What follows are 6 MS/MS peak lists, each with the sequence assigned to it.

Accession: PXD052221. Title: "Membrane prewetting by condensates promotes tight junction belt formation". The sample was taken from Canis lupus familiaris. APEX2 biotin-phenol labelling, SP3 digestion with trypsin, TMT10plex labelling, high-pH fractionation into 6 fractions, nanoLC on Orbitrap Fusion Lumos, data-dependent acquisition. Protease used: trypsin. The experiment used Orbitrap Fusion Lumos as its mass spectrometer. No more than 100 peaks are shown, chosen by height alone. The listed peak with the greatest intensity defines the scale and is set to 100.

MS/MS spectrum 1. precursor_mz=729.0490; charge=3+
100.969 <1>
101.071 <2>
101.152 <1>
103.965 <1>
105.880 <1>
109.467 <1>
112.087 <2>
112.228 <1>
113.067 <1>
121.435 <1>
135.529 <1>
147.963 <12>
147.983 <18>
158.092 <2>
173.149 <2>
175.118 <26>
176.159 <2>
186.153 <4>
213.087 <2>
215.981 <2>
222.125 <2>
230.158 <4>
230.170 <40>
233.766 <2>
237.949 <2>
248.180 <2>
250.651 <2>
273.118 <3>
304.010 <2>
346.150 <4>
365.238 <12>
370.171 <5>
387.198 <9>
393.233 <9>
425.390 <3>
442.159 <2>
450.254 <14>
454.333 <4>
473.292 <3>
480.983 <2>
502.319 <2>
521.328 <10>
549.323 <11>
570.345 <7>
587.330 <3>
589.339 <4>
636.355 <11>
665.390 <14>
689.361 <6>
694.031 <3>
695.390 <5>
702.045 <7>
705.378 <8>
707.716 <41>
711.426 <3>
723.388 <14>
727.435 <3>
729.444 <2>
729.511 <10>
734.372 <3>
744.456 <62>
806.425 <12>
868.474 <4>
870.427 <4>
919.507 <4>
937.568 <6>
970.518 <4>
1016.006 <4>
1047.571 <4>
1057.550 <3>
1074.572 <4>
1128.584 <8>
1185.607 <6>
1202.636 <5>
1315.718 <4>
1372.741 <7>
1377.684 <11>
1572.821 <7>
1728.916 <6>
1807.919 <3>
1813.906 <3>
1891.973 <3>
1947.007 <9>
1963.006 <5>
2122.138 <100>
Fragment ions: 175.118 [y1 +R], 387.198 [y3 +PD], 744.456 [y4 +K(+229.16)], 1074.572 [y7 +SQD], 1202.636 [y8 +Q], 1315.718 [y9 +I], 393.233 [b1 +(+229.16)-Y], 450.254 [b2 +G], 549.323 [b3 +V], 636.355 [b4 +S], 723.388 [b5 +S], 870.427 [b6 +M(+15.99)], 158.092 [y1-NH3], 273.118 [y2-NH3], 370.171 [y3-NH3], 727.435 [y4-NH3], 970.518 [y6-NH3], 1057.550 [y7-NH3], 1185.607 [y8-NH3], 1572.821 [y12-CH4SO], 1728.916 [y14-CH4SO], 705.378 [b5-H2O], 806.425 [b6-CH4SO], 919.507 [b7-CH4SO], 1047.571 [b8-CH4SO], 1377.684 [b11-CH4SO], 365.238 [a1], 521.328 [a3], 695.390 [a5], 707.716 [prec-CH4SO+++], 570.345 [int(DK(+229.16)P)], 101.071 [Imm-Q], 112.087 [Imm-R-NH3], 230.170 [intact tag]
Ranking:
  (+229.16)-YGVSSM(+15.99)IQSQDK(+229.16)PDR [confident]

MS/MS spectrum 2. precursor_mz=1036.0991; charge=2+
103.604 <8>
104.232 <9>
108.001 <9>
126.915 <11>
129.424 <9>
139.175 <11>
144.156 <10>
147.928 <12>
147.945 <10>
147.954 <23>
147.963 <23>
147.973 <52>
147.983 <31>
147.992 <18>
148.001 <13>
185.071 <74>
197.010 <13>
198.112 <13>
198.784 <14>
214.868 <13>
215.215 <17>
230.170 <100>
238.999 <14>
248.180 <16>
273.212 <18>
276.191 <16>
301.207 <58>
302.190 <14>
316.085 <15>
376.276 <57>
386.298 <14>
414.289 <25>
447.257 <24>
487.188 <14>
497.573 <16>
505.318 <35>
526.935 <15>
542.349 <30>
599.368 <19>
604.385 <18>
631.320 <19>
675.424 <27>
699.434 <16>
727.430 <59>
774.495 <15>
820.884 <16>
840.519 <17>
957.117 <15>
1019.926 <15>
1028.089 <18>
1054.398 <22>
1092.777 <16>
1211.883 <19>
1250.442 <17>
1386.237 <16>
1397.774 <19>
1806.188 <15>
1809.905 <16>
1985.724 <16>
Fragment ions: 376.276 [y1 +K(+229.16)], 505.318 [y2 +E], 604.385 [y3 +V], 675.424 [y4 +A], 774.495 [y5 +V], 301.207 [b1 +(+229.16)-A], 414.289 [b2 +L], 542.349 [b3 +Q], 599.368 [b4 +G], 727.430 [b5 +Q], 840.519 [b6 +I], 273.212 [a1], 386.298 [a2], 699.434 [a5], 230.170 [intact tag]
Ranking:
  (+229.16)-ALQGQISNQQVAVEK(+229.16) [confident]

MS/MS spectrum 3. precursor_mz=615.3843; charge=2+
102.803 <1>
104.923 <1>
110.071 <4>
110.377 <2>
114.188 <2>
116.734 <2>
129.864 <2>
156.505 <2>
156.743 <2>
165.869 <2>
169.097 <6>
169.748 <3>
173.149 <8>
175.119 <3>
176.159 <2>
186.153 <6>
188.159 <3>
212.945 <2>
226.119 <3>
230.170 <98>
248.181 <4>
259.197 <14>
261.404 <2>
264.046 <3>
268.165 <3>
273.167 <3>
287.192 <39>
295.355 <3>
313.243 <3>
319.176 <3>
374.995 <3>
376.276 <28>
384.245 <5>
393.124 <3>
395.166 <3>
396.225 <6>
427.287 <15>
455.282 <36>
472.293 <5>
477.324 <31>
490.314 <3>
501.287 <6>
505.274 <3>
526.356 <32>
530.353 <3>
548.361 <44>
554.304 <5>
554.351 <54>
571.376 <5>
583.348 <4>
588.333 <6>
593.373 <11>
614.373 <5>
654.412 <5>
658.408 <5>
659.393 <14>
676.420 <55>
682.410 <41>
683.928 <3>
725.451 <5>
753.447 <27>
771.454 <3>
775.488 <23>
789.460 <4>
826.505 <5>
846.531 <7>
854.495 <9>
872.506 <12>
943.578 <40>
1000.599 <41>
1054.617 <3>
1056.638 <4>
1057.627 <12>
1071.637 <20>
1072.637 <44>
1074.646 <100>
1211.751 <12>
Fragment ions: 376.276 [y1 +K(+229.16)], 477.324 [y2 +T], 548.361 [y3 +A], 676.420 [y4 +Q], 775.488 [y5 +V], 846.531 [y6 +A], 943.578 [y7 +P], 472.293 [y7++], 287.192 [b1 +(+229.16)-G], 384.245 [b2 +P], 455.282 [b3 +A], 554.351 [b4 +V], 682.410 [b5 +Q], 753.447 [b6 +A], 854.495 [b7 +T], 530.353 [y3-H2O], 658.408 [y4-H2O], 659.393 [y4-NH3], 259.197 [a1], 427.287 [a3], 526.356 [a4], 654.412 [a5], 725.451 [a6], 826.505 [a7], 169.097 [int(PA)], 268.165 [int(PAV)], 396.225 [int(PAVQ)], 230.170 [intact tag]
Ranking:
  (+229.16)-GPAVQATK(+229.16) [confident]

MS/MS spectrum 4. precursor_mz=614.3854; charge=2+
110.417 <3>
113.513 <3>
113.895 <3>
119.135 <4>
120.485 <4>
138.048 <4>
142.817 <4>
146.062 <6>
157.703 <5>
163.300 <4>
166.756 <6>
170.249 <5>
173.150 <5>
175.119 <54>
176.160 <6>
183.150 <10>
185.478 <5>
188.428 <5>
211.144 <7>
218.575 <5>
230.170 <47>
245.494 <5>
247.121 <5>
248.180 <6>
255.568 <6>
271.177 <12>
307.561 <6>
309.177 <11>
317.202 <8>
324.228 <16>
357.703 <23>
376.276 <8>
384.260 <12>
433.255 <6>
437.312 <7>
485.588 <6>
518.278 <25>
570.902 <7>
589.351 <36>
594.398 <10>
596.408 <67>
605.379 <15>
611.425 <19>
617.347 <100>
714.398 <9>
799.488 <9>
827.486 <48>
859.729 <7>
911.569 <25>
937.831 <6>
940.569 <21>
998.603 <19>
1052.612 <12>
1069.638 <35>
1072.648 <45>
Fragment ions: 175.119 [y1 +R], 611.425 [y5], 384.260 [y7++ +GV], 911.569 [y9 +GS], 317.202 [b1 +(+229.16)-S], 518.278 [b4 +GSG], 617.347 [b5 +V], 714.398 [b6 +P], 827.486 [b7 +I], 940.569 [b8 +L], 271.177 [y2-NH3], 594.398 [y5-NH3], 589.351 [a5], 799.488 [a7], 605.379 [prec-H2O++], 183.150 [int(PI-CO)], 211.144 [int(PI)], 324.228 [int(PIL)], 437.312 [int(PILL)], 230.170 [intact tag]
Ranking:
  (+229.16)-SGSGVPILLR [confident]

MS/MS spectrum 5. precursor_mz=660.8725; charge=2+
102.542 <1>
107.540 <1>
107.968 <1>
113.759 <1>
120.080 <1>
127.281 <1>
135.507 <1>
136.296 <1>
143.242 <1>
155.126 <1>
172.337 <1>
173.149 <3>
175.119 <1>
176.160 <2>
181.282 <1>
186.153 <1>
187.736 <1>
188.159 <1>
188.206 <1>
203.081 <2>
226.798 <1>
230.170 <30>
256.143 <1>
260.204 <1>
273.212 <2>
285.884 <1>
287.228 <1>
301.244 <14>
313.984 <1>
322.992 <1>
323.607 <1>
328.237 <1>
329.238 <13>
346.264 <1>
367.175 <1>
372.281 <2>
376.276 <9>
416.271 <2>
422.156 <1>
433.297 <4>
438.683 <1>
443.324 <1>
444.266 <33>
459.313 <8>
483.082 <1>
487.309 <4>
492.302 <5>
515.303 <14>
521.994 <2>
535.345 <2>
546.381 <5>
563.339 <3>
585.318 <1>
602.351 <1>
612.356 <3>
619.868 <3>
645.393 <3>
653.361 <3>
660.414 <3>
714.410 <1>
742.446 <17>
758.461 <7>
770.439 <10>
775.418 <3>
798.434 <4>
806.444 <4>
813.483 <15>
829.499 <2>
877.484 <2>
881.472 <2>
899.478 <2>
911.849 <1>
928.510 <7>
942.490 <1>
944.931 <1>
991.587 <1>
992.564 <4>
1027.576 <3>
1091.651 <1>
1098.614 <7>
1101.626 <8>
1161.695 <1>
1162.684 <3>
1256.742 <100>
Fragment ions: 376.276 [y1 +K(+229.16)], 806.444 [y4 +PWM(+15.99)], 877.484 [y5 +A], 329.238 [b1 +(+229.16)-V], 444.266 [b2 +D], 515.303 [b3 +A], 612.356 [b4 +P], 798.434 [b5 +W], 459.313 [y2-CH4SO], 645.393 [y3-CH4SO], 742.446 [y4-CH4SO], 813.483 [y5-CH4SO], 928.510 [y6-CH4SO], 881.472 [b6-CH4SO], 301.244 [a1], 416.271 [a2], 487.309 [a3], 770.439 [a5], 230.170 [intact tag]
Ranking:
  (+229.16)-VDAPWM(+15.99)K(+229.16) [confident]

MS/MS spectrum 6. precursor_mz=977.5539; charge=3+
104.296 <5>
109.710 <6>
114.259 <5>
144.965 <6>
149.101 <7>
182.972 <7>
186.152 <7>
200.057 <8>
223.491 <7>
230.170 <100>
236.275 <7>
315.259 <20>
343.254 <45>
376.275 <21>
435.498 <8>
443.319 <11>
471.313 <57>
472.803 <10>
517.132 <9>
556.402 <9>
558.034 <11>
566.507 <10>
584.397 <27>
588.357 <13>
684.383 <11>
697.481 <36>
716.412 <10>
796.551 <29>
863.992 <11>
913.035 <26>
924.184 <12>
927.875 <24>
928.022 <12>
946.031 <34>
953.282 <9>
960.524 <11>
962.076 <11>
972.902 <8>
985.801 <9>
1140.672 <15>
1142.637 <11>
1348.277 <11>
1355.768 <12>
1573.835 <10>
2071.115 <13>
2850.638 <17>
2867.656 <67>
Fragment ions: 376.275 [y1 +K(+229.16)], 343.254 [b1 +(+229.16)-L], 471.313 [b2 +Q], 584.397 [b3 +I], 697.481 [b4 +L], 796.551 [b5 +V], 1140.672 [b8 +SEQ], 962.076 [b13++], 588.357 [y3-CH4SO], 716.412 [y4-CH4SO], 2071.115 [y14-CH4SO], 315.259 [a1], 443.319 [a2], 556.402 [a3], 684.383 [int(PNK(+229.16)D)], 230.170 [intact tag]
Ranking:
  (+229.16)-LQILVSEQPNK(+229.16)DVVEQM(+15.99)EK(+229.16) [probable]